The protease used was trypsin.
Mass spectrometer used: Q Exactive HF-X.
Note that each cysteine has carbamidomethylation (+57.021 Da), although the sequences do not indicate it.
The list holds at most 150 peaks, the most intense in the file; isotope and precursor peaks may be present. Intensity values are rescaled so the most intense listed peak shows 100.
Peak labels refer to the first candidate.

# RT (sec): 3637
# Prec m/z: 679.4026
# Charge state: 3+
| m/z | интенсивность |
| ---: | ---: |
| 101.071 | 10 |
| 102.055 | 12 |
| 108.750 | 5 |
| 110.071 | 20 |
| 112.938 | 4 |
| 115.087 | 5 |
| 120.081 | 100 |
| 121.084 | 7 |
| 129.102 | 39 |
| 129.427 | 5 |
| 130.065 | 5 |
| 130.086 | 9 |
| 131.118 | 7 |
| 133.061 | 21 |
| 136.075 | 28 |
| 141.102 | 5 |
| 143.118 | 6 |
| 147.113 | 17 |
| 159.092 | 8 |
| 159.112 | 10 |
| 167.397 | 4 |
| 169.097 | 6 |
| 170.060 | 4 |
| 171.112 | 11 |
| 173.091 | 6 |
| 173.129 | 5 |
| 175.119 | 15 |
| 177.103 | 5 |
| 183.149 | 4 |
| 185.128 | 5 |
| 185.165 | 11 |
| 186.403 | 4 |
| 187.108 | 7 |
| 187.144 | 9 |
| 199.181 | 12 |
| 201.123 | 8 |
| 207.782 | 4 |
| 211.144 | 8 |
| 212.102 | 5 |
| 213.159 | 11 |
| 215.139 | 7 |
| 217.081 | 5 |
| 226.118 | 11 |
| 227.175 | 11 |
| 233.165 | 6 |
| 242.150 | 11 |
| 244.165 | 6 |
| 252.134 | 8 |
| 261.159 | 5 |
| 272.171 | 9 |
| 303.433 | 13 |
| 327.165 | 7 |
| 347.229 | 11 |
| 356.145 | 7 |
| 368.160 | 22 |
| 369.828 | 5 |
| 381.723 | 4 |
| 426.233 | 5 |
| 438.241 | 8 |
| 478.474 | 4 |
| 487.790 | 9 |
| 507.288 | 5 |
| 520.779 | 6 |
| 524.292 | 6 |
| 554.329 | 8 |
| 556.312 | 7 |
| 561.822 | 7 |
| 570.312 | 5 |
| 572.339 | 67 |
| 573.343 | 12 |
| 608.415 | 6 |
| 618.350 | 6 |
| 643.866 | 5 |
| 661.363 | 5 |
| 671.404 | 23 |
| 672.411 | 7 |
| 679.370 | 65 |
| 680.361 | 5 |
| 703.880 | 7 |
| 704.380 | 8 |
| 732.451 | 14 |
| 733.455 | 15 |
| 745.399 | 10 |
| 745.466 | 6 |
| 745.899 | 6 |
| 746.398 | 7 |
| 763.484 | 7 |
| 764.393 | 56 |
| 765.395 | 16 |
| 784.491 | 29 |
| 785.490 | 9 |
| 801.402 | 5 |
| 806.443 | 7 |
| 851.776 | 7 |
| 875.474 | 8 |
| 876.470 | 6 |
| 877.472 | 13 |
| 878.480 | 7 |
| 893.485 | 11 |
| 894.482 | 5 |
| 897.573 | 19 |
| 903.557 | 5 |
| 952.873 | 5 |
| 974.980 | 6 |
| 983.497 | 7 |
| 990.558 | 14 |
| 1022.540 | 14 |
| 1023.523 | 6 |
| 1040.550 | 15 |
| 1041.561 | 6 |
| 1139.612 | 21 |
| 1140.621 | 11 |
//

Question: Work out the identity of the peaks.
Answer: 147.113 y1+; 347.229 y3+; 572.339 y5+; 671.404 y6+; 784.491 y7+; 897.573 y8+; 242.150 b2+; 806.443 b7+; 893.485 b8+; 1040.550 b9+; 520.779 b9++; 1139.612 b10+; 570.312 b10++; 129.102 y1-H2O+; 130.086 y1-NH3+; 554.329 y5-H2O+; 875.474 b8-H2O+; 438.241 b8-H2O++; 1022.540 b9-H2O+; 1023.523 b9-NH3+; 618.350 b11-NH3++; 327.165 int. PQT; 426.233 int. VPQT; 101.071 imm(Q); 110.071 imm(H); 120.081 imm(F); 121.084 imm(F) M+1; 573.343 y5+ M+1; 672.411 y6+ M+1; 785.490 y7+ M+1; 876.470 b8-H2O+ M+1; 894.482 b8+ M+1; 1041.561 b9+ M+1; 1140.621 b10+ M+1

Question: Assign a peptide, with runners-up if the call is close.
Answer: LQLSHNLSFVILVPQTVK [0.99]

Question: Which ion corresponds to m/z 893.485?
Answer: m/z 893.485 is b8+: the first 8 residues (LQLSHNLS), charge 1+.

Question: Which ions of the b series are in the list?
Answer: b2, b7, b8, b9 and b10.